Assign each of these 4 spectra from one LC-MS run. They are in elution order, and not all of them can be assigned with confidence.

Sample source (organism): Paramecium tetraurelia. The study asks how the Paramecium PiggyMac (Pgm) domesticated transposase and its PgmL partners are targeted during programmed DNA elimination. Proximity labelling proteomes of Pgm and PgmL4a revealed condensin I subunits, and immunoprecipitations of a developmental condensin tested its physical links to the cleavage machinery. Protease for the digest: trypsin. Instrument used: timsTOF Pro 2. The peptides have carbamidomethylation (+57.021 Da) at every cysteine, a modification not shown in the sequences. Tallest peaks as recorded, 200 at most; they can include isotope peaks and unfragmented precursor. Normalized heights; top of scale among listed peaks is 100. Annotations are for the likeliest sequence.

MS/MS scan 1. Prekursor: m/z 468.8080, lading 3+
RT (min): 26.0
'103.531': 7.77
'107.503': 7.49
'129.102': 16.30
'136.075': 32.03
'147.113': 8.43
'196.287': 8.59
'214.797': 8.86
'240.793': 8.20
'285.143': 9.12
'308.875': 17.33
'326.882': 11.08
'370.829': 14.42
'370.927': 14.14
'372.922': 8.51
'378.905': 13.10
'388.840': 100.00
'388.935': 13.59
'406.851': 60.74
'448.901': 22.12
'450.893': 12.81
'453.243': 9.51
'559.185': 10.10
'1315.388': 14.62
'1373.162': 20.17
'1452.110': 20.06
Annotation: nothing assigned
Proposed sequence: no confident match

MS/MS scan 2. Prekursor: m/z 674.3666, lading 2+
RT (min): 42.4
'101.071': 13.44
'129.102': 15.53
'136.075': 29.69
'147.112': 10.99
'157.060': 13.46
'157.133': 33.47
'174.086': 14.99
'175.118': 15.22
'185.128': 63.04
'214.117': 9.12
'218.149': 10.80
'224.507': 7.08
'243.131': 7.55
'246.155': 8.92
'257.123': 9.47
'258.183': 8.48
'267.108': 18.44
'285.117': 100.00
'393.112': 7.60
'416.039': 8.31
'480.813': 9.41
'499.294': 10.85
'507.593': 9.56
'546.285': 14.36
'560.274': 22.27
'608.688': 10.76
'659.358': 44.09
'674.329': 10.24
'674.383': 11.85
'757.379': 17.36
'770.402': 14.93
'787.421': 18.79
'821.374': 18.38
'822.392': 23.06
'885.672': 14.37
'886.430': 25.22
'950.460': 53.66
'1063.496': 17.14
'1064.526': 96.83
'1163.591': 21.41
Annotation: 101.071 is imm Q, 129.102 is y1-H2O, 136.075 is imm Y, 147.112 is y1, 157.133 is a2, 185.128 is b2, 218.149 is y2, 546.285 is y5, 659.358 is y6, 770.402 is y7-NH3, 787.421 is y7, 1064.526 is y9, 1163.591 is y10
Proposed sequence: IAVNYQLAQEAK (0.98)
Formula: C60H98N16O19; Share of listed intensity explained: 45%; Order not shown by the fragments: I1-A2, N4-Y5, A8-E10

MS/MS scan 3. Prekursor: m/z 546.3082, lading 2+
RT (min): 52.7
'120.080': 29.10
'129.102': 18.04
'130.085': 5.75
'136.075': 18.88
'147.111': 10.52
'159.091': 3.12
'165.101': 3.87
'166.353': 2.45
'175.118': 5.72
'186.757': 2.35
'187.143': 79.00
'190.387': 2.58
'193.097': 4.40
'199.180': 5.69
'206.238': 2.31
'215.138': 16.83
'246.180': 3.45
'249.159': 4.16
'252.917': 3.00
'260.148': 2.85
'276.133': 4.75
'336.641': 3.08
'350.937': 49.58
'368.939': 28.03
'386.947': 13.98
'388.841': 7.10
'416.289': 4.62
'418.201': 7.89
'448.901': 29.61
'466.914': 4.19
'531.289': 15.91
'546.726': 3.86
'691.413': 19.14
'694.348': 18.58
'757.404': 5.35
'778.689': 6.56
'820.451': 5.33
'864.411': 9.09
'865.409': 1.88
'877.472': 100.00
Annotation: 120.080 is imm F, 129.102 is y1-H2O, 130.085 is y1-NH3, 147.111 is y1, 187.143 is a2, 215.138 is b2, 246.180 is y2, 276.133 is int GAF, 416.289 is y4, 691.413 is y7, 820.451 is y8, 877.472 is y9
Proposed sequence: TLGEGAFGIVK (0.95)
Formula: C50H82N12O15; Share of listed intensity explained: 53%; Organism: Paramecium tetraurelia; Order not shown by the fragments: T1-L2, G5-F7, G8-I9

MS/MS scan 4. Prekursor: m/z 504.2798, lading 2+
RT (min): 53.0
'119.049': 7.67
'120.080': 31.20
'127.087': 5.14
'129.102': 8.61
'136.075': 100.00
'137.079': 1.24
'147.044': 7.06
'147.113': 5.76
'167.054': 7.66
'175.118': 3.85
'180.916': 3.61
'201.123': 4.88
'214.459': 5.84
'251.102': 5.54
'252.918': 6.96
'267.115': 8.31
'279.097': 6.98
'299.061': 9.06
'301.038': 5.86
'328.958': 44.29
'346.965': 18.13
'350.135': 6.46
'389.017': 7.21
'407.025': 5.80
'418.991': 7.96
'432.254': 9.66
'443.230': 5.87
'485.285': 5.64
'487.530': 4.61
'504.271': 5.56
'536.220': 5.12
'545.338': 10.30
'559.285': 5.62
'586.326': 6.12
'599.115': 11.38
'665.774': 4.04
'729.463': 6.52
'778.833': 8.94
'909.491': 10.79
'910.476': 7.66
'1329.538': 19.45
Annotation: 136.075 is imm Y, 137.079 is imm Y M+1, 175.118 is y1, 251.102 is a2, 279.097 is b2, 350.135 is b3, 432.254 is y4, 545.338 is y5, 729.463 is y7
Proposed sequence: YDALLSGLR (0.80)